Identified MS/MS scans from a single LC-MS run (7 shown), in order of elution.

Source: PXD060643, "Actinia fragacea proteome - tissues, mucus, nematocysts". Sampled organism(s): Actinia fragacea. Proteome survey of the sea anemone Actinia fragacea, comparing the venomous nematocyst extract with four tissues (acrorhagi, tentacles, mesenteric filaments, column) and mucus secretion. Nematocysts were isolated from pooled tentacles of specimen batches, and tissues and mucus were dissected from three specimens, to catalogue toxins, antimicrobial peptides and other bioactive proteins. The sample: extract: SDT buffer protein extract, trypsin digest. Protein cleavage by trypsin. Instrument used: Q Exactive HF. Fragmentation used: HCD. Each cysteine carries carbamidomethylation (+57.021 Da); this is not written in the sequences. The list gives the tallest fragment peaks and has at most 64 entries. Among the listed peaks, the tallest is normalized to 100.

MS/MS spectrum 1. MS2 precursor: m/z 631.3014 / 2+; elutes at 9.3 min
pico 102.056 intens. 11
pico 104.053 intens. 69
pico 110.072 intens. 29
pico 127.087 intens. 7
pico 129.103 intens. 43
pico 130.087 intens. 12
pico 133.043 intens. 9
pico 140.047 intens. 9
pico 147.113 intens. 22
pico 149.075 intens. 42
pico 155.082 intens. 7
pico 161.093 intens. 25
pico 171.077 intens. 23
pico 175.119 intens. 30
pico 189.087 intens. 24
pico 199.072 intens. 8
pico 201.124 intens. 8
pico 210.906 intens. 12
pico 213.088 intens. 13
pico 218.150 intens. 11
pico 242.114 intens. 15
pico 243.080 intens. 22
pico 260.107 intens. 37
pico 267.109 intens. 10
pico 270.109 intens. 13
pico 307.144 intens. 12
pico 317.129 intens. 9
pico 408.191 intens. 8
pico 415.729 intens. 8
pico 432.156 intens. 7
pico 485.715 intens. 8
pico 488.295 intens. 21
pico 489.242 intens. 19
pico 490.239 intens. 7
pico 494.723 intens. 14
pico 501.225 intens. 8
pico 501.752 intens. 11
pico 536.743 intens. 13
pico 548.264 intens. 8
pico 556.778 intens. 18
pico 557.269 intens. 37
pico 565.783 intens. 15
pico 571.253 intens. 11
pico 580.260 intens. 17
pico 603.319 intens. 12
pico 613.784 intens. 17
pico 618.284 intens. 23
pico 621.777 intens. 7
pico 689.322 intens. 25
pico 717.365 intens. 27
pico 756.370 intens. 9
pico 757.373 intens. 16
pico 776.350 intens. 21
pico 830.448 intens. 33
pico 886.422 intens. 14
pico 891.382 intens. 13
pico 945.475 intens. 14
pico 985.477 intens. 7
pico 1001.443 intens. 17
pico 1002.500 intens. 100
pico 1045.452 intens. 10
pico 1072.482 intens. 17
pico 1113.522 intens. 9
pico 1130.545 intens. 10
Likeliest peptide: MQGDLNDANKR
Match confidence: 99%
Alternative assignments: none
Cleavages seen: 8 of 10 | Specificity: one end was not made by the enzyme
Matched peaks: 1002.500: y(9), 104.053: imm M, 557.269: y(10)-NH3++, 260.107: b(2), 830.448: y(7), 175.119: y(1), 717.365: y(6), 243.080: b(2)-NH3, 488.295: y(4), 556.778: y(10)-H2O++, 565.783: y(10)++, 945.475: y(8), 603.319: y(5), 501.752: y(9)++, 1113.522: y(10)-NH3, 317.129: b(3), 415.729: y(7)++, 432.156: b(4), 985.477: y(9)-NH3

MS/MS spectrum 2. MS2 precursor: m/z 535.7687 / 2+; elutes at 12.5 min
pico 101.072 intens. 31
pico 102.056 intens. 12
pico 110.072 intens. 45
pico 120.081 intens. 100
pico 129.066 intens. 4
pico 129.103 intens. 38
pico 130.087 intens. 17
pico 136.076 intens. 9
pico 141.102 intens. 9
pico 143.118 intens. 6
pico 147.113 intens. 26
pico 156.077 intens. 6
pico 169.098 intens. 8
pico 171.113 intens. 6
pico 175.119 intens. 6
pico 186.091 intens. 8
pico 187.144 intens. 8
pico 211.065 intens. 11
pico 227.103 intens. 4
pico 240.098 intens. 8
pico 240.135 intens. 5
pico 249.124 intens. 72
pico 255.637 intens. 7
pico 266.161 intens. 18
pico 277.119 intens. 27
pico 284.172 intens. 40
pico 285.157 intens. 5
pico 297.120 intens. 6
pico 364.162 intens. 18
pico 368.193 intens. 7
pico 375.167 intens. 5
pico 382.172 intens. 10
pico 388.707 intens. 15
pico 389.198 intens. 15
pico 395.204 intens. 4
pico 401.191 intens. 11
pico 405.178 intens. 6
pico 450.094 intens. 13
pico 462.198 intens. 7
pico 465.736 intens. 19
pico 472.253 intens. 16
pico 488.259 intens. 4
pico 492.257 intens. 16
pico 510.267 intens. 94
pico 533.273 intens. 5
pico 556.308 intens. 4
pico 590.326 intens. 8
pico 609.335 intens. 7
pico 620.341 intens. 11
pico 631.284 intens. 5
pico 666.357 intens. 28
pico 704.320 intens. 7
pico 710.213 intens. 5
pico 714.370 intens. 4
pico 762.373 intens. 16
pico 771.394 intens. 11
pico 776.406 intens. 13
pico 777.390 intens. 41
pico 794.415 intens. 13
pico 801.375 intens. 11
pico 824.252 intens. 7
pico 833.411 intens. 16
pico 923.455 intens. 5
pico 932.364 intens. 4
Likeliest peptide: FEQGVPEHK
Match confidence: 99%
Alternative assignments: none
Cleavages seen: 7 of 8 | Specificity: one end was not made by the enzyme
Matched peaks: 120.081: imm F, 510.267: y(4), 249.124: a(2), 110.072: imm H, 777.390: y(7)-NH3, 284.172: y(2), 129.103: y(1)-H2O, 101.072: imm Q, 666.357: y(6), 277.119: b(2), 147.113: y(1), 364.162: int(PEH), 266.161: y(2)-H2O, 130.087: y(1)-NH3, 492.257: y(4)-H2O, 388.707: y(7)-H2O++, 389.198: y(7)-NH3++, 776.406: y(7)-H2O, 794.415: y(7), 102.056: imm E, 255.637: y(4)++, 462.198: b(4), 609.335: y(5), 405.178: b(3), 285.157: int(QGV), 923.455: y(8), 227.103: int(PE), 395.204: y(3)-H2O

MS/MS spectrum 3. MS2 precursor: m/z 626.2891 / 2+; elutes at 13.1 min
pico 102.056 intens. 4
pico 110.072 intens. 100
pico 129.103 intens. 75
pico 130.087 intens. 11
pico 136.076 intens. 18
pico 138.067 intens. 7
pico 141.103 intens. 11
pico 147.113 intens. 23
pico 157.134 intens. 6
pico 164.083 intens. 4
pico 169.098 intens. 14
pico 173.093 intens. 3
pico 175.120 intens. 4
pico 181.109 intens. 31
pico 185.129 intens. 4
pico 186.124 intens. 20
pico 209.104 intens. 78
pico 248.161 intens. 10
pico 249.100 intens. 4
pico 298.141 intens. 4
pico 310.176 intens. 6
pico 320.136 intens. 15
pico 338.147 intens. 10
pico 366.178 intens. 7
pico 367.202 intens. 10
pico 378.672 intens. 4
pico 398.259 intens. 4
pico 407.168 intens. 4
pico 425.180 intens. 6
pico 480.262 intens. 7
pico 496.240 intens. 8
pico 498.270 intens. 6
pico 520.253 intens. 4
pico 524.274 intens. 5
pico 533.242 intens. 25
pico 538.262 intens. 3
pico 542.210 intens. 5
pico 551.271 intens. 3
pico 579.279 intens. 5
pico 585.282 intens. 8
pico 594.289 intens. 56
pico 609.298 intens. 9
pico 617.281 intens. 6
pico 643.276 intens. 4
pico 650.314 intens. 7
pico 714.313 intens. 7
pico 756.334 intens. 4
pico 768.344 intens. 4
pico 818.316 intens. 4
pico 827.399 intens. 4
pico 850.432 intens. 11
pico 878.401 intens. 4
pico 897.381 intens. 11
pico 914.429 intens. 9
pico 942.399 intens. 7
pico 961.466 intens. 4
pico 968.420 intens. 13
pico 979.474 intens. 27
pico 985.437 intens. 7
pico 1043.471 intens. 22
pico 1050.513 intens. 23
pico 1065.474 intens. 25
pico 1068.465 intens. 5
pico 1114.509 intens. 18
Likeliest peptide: HAESIAM(ox)EGYK
Match confidence: 99%
Alternative assignments: none
Cleavages seen: 10 of 10 | Specificity: one end was not made by the enzyme
Matched peaks: 110.072: imm H, 209.104: b(2), 129.103: y(1)-H2O, 594.289: p-CH4SO++, 181.109: a(2), 979.474: y(9)-CH4SO, 147.113: y(1), 1050.513: y(10)-CH4SO, 1043.471: y(9), 1114.509: y(10), 136.076: imm Y, 320.136: b(3)-H2O, 850.432: y(8)-CH4SO, 130.087: y(1)-NH3, 367.202: y(3), 338.147: b(3), 609.298: b(6), 914.429: y(8), 496.240: y(4), 714.313: y(6), 650.314: y(6)-CH4SO, 942.399: b(9), 425.180: b(4), 310.176: y(2), 157.134: int(IA-CO), 617.281: p-H2O++, 579.279: y(5)-CH4SO, 520.253: b(5)-H2O, 185.129: int(IA), 378.672: b(7)++, 407.168: b(4)-H2O, 756.334: b(7), 643.276: y(5), 102.056: imm E, 878.401: b(9)-CH4SO, 827.399: y(7), 538.262: b(5)

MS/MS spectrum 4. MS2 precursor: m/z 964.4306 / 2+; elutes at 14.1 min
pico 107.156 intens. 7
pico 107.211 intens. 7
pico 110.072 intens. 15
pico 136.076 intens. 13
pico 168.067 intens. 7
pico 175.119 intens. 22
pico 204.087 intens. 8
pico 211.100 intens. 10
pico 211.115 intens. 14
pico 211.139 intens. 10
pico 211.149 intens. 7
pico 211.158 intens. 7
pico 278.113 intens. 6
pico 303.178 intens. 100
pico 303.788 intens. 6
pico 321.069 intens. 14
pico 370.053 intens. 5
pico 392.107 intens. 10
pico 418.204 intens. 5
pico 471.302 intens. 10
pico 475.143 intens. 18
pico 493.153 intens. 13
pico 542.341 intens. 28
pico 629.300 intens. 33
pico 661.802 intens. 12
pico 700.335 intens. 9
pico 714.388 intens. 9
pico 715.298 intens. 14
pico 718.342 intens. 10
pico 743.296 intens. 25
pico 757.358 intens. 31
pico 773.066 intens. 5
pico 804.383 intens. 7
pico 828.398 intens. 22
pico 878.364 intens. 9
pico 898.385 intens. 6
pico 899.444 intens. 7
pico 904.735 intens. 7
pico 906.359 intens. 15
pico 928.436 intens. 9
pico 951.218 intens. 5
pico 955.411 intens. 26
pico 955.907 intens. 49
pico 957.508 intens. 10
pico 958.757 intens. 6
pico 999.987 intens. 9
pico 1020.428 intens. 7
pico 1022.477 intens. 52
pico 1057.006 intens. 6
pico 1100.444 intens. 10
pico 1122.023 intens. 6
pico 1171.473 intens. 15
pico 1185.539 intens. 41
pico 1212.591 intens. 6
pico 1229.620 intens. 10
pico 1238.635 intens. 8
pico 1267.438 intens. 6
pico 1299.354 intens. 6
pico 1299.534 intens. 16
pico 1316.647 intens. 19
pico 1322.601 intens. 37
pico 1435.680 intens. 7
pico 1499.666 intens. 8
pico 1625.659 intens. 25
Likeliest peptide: CCATLHYGHAGAPNDQR
Match confidence: 90%
Alternative assignments: none
Cleavages seen: 13 of 16
Matched peaks: 303.178: y(2), 1022.477: y(10), 955.907: p-NH3++, 1185.539: y(11), 1322.601: y(12), 629.300: y(5), 757.358: y(7), 955.411: p-H2O++, 743.296: b(6), 1625.659: b(15), 175.119: y(1), 828.398: y(8), 475.143: b(4)-H2O, 1299.534: b(12), 906.359: b(7), 110.072: imm H, 1171.473: b(10), 715.298: a(6), 321.069: b(2), 493.153: b(4), 136.076: imm Y, 661.802: y(12)++, 1100.444: b(9), 718.342: y(13)++, 392.107: b(3), 700.335: y(6), 878.364: a(7), 804.383: y(15)++, 1435.680: y(13), 418.204: y(3)

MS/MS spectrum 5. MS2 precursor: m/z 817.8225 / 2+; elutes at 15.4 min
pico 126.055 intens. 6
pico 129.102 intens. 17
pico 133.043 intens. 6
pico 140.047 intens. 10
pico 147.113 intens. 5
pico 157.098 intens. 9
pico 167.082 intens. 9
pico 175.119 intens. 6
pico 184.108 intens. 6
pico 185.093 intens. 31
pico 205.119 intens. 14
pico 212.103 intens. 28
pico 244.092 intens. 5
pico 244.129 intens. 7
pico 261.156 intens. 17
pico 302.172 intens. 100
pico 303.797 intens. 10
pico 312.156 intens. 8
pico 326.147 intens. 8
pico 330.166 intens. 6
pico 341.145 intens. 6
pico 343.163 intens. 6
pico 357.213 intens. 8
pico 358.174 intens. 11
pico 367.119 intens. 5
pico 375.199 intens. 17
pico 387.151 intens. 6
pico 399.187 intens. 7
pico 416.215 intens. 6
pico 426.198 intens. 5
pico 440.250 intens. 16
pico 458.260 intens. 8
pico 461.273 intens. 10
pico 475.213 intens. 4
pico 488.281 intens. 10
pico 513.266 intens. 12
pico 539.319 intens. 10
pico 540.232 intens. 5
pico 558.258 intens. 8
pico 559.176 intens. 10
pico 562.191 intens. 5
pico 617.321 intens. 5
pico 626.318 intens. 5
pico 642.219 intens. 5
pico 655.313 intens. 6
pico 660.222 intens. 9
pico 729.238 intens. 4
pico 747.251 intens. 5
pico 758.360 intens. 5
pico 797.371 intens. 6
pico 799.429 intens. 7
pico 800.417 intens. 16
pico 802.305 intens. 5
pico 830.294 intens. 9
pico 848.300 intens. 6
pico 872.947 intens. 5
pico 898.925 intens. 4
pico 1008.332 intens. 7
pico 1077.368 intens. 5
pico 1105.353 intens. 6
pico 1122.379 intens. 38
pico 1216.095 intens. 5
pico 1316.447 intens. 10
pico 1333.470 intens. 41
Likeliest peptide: CCHTTSTCNPNPSV
Match confidence: 99%
Alternative assignments: none
Cleavages seen: 9 of 13 | Specificity: one end was not made by the enzyme
Matched peaks: 302.172: y(3), 1333.470: b(11), 1122.379: b(9), 185.093: int(PS), 212.103: int(NP), 205.119: y(2), 513.266: y(5), 1316.447: b(11)-NH3, 559.176: b(4), 167.082: int(PS-H2O), 157.098: int(PS-CO), 660.222: b(5), 830.294: b(7)-H2O, 326.147: int(NPN), 1008.332: b(8), 399.187: y(4)-NH3, 848.300: b(7), 184.108: int(NP-CO), 1105.353: b(9)-NH3, 416.215: y(4), 133.043: a(1), 747.251: b(6), 642.219: b(5)-H2O, 729.238: b(6)-H2O

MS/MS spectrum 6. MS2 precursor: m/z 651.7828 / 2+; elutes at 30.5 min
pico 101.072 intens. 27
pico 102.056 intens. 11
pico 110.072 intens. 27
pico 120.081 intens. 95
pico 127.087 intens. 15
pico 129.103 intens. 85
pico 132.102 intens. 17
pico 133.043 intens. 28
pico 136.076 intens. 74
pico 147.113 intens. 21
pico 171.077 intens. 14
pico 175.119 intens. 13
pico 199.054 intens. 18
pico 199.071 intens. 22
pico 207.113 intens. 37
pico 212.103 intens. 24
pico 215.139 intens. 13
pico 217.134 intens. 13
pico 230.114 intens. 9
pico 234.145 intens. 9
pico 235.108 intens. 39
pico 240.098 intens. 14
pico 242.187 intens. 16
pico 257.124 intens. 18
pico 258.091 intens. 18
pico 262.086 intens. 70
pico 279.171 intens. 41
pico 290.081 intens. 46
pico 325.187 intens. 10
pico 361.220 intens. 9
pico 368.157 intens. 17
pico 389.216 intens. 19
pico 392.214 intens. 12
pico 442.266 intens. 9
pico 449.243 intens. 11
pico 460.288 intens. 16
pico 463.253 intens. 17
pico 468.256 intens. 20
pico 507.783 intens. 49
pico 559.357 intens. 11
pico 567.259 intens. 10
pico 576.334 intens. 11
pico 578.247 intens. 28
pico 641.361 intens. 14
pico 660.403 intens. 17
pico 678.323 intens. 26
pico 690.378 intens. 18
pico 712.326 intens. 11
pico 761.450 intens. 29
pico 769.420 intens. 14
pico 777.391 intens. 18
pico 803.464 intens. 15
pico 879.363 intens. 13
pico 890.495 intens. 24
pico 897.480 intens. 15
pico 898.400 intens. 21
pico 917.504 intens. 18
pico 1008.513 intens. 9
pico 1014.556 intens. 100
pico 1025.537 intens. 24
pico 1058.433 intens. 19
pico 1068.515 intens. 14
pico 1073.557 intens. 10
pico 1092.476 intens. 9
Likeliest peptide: FPCWDEPSHK
Match confidence: 90%
Alternative assignments: none
Cleavages seen: 6 of 9 | Specificity: one end was not made by the enzyme
Matched peaks: 120.081: imm F, 129.103: y(1)-H2O, 133.043: imm C(cam), 578.247: y(9)++, 110.072: imm H, 898.400: y(7), 147.113: y(1), 468.256: y(4), 1058.433: y(8), 217.134: a(2), 712.326: y(6), 102.056: imm E

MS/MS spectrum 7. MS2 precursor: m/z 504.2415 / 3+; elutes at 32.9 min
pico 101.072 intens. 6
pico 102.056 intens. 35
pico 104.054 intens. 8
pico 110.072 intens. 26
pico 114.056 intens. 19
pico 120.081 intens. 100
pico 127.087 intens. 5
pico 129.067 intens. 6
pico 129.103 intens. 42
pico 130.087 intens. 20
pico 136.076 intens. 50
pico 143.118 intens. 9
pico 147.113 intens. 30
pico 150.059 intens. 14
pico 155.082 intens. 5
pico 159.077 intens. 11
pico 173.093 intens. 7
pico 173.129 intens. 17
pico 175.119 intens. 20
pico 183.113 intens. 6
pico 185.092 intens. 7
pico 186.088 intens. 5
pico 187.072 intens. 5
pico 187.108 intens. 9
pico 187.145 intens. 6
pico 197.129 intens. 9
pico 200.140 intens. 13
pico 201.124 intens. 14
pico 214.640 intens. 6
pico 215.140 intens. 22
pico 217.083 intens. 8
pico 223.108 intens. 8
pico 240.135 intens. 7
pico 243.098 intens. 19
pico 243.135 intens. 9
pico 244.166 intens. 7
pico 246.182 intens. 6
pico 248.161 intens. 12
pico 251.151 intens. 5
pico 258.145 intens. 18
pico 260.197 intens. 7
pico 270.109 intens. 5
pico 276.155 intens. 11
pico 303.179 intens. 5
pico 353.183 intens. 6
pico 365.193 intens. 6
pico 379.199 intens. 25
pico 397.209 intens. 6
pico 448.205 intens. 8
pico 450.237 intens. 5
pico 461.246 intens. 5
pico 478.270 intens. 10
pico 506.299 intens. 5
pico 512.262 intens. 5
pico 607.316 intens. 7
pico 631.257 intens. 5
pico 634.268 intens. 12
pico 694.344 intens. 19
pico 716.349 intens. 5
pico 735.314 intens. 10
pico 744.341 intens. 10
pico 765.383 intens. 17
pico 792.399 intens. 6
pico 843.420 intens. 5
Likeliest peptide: FNLHYVTGEGDEK isolated at M+2
Match confidence: 99%
Alternative assignments: none
Cleavages seen: 6 of 12
Matched peaks: 120.081: imm F, 136.076: imm Y, 129.103: y(1)-H2O, 102.056: imm E, 147.113: y(1), 110.072: imm H, 130.087: y(1)-NH3, 258.145: y(2)-H2O, 634.268: y(6), 276.155: y(2), 735.314: y(7), 448.205: y(4), 365.193: int(NLH), 512.262: b(4)